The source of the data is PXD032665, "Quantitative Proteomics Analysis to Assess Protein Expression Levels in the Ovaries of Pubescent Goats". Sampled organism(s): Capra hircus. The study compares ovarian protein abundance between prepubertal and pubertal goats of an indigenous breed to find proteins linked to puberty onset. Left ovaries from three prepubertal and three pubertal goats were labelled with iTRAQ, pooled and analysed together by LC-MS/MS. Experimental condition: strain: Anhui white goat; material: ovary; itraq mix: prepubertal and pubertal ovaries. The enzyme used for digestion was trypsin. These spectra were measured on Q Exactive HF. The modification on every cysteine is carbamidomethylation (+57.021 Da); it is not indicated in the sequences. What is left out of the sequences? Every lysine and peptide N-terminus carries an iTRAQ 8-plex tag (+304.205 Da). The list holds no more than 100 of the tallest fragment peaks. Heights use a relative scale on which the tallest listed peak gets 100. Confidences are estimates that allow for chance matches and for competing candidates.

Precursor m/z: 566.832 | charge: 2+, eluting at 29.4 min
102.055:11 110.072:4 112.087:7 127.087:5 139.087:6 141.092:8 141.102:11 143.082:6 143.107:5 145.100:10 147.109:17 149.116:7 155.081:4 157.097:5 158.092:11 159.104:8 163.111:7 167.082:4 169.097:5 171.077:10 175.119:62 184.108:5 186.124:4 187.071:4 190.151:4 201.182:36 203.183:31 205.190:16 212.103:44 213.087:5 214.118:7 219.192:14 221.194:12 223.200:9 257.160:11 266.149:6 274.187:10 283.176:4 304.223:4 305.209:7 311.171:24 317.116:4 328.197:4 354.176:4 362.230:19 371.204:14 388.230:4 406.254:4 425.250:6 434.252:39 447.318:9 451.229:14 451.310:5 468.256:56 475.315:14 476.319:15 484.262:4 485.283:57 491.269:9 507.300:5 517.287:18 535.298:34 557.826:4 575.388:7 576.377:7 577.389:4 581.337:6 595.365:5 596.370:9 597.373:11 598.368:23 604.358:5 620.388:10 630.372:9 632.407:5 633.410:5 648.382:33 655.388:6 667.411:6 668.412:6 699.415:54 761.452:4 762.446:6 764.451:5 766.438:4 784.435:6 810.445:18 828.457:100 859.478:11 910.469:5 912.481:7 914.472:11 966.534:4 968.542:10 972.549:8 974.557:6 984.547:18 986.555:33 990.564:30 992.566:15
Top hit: ETLPNVR
Est. probability: 0.99
Mods: only the fixed ones | Theoretical neutral mass: 1131.6555 Da | Bonds covered: 6 of 6 | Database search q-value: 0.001 | Source protein: Protein Dr1 (DR1, A0A452FGD2) | Position in protein: 24-30 | Observed mass: 1131.649 Da
Explained peaks:
ion	m/z
y1	175.119
y2	274.187
y3	388.230
y4	485.283
y5	598.368
y6	699.415
b1	434.252
b2	535.298
b3	648.382
b5	859.478
y1-17	158.092
y2-17	257.160
y3-17	371.204
y4-17	468.256
y5-17	581.337
b2-18	517.287
b3-18	630.372
a3	620.388
precursor-18^2+	557.826
int PNV	311.171
immonium E	102.055
immonium R-17	112.087